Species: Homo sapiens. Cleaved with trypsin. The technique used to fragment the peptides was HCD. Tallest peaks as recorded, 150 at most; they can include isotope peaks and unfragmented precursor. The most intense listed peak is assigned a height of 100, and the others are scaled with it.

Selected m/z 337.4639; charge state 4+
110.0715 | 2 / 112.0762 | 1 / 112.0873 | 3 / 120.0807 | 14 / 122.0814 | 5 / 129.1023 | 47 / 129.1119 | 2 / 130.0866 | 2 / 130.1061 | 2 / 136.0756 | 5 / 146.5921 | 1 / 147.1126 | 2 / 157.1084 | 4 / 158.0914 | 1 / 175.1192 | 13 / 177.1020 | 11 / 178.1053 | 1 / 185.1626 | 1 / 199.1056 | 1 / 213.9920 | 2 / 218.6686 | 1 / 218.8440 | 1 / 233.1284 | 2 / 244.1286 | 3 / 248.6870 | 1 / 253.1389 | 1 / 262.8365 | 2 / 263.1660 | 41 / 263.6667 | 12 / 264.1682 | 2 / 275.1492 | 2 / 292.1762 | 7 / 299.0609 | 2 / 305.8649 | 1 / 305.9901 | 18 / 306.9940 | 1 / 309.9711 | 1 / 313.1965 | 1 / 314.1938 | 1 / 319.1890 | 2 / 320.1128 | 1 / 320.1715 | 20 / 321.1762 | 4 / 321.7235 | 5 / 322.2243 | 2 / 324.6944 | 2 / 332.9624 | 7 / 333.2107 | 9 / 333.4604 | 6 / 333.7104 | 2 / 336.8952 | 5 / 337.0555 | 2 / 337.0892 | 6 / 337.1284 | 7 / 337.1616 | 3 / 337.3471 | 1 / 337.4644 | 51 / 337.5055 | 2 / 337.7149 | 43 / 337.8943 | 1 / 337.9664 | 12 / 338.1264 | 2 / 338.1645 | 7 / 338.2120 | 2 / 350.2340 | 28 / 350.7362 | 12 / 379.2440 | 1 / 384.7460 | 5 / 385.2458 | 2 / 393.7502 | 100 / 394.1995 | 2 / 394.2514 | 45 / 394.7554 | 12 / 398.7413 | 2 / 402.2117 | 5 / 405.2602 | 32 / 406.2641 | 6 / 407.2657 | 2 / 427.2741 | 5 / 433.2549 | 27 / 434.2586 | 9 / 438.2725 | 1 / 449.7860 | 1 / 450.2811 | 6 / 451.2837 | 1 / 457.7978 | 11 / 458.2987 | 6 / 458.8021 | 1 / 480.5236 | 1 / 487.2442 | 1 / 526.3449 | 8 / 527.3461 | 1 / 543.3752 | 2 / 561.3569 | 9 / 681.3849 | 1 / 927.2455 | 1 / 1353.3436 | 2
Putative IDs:
1. RYLKSGVVLRR (prob. 99%)
Modified residues: none; Chemical formula: C60H107N21O14; Monoisotopic mass: 1345.8306 Da; Bond coverage: 7 of 10; Protein match: MHC class I polypeptide-related sequence A (MICA, Q29983); Position in protein: 193-203; Species: Homo sapiens; Residues whose order the peaks leave open: R1-Y2, V8-R10
Interpreted peaks: 175.1192 (y1), 543.3752 (y4), 321.7235 (y5++), 350.2340 (y6++), 393.7502 (y7++), 262.8365 (y7+++), 457.7978 (y8++), 320.1715 (b2), 433.2549 (b3), 324.6944 (b5++), 157.1084 (y1-H2O), 158.0914 (y1-NH3), 314.1938 (y2-NH3), 427.2741 (y3-NH3), 526.3449 (y4-NH3), 384.7460 (y7-H2O++), 129.1119 (a1), 292.1762 (a2), 405.2602 (a3), 332.9624 (prec-H2O++++), 333.2107 (prec-NH3++++), 337.4644 (prec++++), 244.1286 (SGV internal), 112.0873 (immonium R-NH3), 136.0756 (immonium Y), 321.1762 (b2 M+1), 322.2243 (y5++ M+1), 333.4604 (prec-NH3++++ M+1), 333.7104 (prec-NH3++++ M+2), 337.7149 (prec++++ M+1), 337.9664 (prec++++ M+2), 350.7362 (y6++ M+1), 385.2458 (y7-H2O++ M+1), 394.2514 (y7++ M+1), 394.7554 (y7++ M+2), 406.2641 (a3 M+1), 407.2657 (a3 M+2), 434.2586 (b3 M+1), 458.2987 (y8++ M+1), 458.8021 (y8++ M+2), 527.3461 (y4-NH3 M+1)